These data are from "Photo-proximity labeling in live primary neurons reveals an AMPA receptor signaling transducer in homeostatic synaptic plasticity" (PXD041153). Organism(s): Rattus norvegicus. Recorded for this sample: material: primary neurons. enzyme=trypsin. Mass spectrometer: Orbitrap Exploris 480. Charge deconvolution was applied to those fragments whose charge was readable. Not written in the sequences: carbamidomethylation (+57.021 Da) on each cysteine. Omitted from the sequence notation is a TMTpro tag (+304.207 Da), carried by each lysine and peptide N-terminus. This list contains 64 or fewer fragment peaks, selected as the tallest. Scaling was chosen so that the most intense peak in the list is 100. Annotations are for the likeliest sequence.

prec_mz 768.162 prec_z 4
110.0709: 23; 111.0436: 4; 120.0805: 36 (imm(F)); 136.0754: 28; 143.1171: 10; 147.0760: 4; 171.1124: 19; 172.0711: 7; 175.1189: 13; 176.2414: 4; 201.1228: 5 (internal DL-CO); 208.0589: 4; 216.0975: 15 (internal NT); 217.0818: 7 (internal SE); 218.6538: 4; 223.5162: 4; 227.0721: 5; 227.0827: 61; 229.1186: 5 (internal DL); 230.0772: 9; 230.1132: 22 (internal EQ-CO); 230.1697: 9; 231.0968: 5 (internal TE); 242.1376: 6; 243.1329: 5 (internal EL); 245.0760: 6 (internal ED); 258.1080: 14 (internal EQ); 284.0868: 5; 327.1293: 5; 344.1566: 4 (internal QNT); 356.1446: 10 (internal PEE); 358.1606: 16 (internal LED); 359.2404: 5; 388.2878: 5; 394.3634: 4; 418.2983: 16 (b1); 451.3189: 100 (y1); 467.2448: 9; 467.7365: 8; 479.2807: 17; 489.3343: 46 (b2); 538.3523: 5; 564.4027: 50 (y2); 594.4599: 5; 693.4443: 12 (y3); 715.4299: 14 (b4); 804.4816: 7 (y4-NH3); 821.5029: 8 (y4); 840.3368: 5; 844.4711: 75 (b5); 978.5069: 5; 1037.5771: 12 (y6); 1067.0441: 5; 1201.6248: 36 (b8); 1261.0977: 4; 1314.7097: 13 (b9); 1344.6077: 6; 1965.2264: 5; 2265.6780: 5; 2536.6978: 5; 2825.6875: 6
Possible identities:
1) LAPEELEDLVQNTEFSEQELK, 99%
PTMs: only the fixed ones; Chemical formula: C123[13C]14H219N27[15N]4O47; Calculated monoisotopic mass: 3068.6051 Da; Matched intensity: 62%; Backbone bonds with an ion: 11 of 20; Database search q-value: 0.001; Measured neutral mass: 3068.619 Da; Order not shown by the fragments: P3-E4, L6-D8, V10-F15, S16-E17